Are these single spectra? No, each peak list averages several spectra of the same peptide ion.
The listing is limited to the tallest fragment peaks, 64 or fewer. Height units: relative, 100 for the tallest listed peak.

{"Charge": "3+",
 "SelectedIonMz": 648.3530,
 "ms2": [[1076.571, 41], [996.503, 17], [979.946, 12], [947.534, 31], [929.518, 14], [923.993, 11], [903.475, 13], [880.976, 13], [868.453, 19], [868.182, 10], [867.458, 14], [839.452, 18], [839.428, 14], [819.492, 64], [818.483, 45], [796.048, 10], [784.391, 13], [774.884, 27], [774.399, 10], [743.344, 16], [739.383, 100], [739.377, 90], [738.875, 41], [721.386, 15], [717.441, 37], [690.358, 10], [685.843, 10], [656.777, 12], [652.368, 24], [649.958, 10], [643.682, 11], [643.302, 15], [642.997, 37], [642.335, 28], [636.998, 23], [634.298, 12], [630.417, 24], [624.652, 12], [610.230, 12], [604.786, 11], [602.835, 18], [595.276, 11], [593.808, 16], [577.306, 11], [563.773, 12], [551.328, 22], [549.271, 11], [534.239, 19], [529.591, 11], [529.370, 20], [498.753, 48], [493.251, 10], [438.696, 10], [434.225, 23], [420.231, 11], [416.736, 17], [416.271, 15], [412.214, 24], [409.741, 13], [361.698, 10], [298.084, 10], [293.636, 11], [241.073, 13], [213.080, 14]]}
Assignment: PSRPLTSQEETSTIGVLK
Confidence: secure
Elemental formula: C83H143N23O30
Monoisotopic mass: 1942.0371 Da
Bonds covered: 10 of 17
Residues whose order the peaks leave open: P1-L5, G15-K18
Fragment annotation: 361.698 [b7-NH3++], 409.741 [y8++], 416.271 [y4], 420.231 [b4-H2O], 434.225 [b8++], 498.753 [b9++], 529.370 [y5], 551.328 [b5], 593.808 [y11-H2O++], 602.835 [y11++], 604.786 [b11-H2O++], 630.417 [y6], 642.335 [prec-H2O+++], 652.368 [b6], 717.441 [y7], 721.386 [b7-H2O], 739.383 [b7], 784.391 [b15-NH3++], 818.483 [y8], 839.452 [a8], 867.458 [b8], 929.518 [y9-H2O], 947.534 [y9], 996.503 [b9], 1076.571 [y10]

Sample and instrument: The sample under study is from Zea mays. Tandem mass spectra were obtained by CID.